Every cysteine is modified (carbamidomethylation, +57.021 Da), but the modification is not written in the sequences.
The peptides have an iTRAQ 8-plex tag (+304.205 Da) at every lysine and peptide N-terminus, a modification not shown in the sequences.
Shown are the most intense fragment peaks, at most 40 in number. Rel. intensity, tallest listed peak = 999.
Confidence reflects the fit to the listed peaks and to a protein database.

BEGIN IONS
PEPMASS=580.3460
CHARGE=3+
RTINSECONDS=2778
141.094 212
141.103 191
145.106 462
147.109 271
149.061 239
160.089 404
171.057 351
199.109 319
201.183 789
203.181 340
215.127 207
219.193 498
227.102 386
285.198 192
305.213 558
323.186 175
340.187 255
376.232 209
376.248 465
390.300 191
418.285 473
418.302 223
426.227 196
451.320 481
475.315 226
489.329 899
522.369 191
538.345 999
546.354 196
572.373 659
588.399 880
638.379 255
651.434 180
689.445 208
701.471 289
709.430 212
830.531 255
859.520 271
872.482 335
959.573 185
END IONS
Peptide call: IAVLEEELSK (prob. 0.99)
Modifications: only the fixed ones
Calculated monoisotopic mass: 1738.0338 Da
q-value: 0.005
Order not fixed by the main ion series: L4-E5
Assignments: whole tag (305.213); a1 (390.300); b1 (418.302); y1 (451.320); b2 (489.329); y2 (538.345); b3 (588.399); y3 (651.434); b5 (830.531); b6 (959.573)

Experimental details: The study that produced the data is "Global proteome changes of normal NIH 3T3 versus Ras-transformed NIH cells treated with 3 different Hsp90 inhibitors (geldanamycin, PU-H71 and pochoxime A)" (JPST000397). Sample organism: Mus musculus. The protein sample was treated with trypsin for digestion. Acquisition was done on TripleTOF 5600.